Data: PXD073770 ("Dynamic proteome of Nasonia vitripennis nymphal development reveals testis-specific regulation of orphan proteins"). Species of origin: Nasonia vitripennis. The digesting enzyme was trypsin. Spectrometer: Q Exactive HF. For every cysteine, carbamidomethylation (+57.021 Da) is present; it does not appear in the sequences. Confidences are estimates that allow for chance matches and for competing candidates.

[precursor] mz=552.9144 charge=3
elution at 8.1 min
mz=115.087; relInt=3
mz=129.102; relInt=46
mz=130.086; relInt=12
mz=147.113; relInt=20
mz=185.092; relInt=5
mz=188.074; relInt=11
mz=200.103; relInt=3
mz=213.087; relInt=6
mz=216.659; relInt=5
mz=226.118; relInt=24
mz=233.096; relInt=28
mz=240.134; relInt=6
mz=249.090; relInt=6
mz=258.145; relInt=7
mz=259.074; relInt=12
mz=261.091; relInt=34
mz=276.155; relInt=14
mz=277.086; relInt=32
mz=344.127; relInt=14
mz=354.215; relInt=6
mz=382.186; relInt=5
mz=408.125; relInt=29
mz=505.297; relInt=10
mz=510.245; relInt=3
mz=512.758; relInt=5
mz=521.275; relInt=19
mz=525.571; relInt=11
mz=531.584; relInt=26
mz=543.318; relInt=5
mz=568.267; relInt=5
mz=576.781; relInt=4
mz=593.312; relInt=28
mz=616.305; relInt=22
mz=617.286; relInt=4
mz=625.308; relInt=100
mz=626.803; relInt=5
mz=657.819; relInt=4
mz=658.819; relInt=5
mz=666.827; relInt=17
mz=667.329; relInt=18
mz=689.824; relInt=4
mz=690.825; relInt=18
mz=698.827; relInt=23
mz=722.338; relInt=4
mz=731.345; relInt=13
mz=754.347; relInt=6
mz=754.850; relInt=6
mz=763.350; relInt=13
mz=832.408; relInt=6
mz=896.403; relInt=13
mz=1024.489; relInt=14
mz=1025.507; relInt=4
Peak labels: 147.113 -> y1 | 276.155 -> y2 | 505.297 -> y4 | 896.403 -> y7 | 1024.489 -> y8 | 512.758 -> y8(2+) | 576.781 -> y9(2+) | 625.308 -> y10(2+) | 698.827 -> y11(2+) | 763.350 -> y12(2+) | 261.091 -> b2 | 408.125 -> b3 | 129.102 -> y1-H2O | 130.086 -> y1-NH3 | 258.145 -> y2-H2O | 382.186 -> y6-H2O(2+) | 832.408 -> y7-CH4SO | 568.267 -> y9-NH3(2+) | 593.312 -> y10-CH4SO(2+) | 616.305 -> y10-H2O(2+) | 666.827 -> y11-CH4SO(2+) | 689.824 -> y11-H2O(2+) | 731.345 -> y12-CH4SO(2+) | 754.347 -> y12-H2O(2+) | 344.127 -> b3-CH4SO | 233.096 -> a2 | 531.584 -> p-CH4SO(3+) | 226.118 -> int(PQ) | 249.090 -> int(M[Oxidation]T) | 259.074 -> int(EM[Oxidation]-H2O) | 277.086 -> int(EM[Oxidation]) | 354.215 -> int(PQK) | 667.329 -> y11-CH4SO(2+)+i | 754.850 -> y12-H2O(2+)+i
Peptide call: MEM[Oxidation]PQKDEM[Oxidation]TKEK (confidence 80%); or M[Oxidation]EMPQKDEM[Oxidation]TKEK (confidence 15%)
Localization is not certain.
Organism: Nasonia vitripennis | Precursor neutral mass: 1655.721 Da